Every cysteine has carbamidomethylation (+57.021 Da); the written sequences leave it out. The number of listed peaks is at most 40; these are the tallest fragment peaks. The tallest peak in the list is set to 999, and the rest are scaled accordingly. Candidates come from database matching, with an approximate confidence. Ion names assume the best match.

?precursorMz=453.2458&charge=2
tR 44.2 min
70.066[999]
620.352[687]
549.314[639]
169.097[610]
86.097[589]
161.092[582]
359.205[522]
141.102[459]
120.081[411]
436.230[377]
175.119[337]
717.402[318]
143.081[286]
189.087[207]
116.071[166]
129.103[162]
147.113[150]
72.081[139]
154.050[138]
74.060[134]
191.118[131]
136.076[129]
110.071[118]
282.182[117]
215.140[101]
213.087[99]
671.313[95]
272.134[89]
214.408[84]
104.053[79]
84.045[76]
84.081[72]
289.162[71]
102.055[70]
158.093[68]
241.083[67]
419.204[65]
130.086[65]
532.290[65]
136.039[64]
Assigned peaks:
70.066: imm P
74.060: a1+
86.097: imm L/I
120.081: imm F
141.102: int PA-CO
158.093: y1-NH3+
161.092: a2+
169.097: int PA
175.119: y1+
189.087: b2+
272.134: y2-NH3+
282.182: int PAL
289.162: y2+
359.205: y6++
419.204: y3-NH3+
436.230: y3+
532.290: y4-NH3+
549.314: y4+
620.352: y5+
717.402: y6+
ID: TSPALFNR (prob. 99%)
PTMs: none
Elemental formula: C40H64N12O12
Calculated monoisotopic mass: 904.4767 Da
Error: +0.4 ppm
Bond coverage: 6 of 7
Residues whose order the peaks leave open: T1-S2

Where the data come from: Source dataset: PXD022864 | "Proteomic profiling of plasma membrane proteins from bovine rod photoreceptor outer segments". Species in the dataset: Bos taurus and Mus musculus. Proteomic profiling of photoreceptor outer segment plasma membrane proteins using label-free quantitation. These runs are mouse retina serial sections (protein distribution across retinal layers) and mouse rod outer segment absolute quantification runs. Conditions of this sample: material: retina serial section; section number: 4. The sample was digested using trypsin. Instrument = Q Exactive HF; fragmentation = HCD.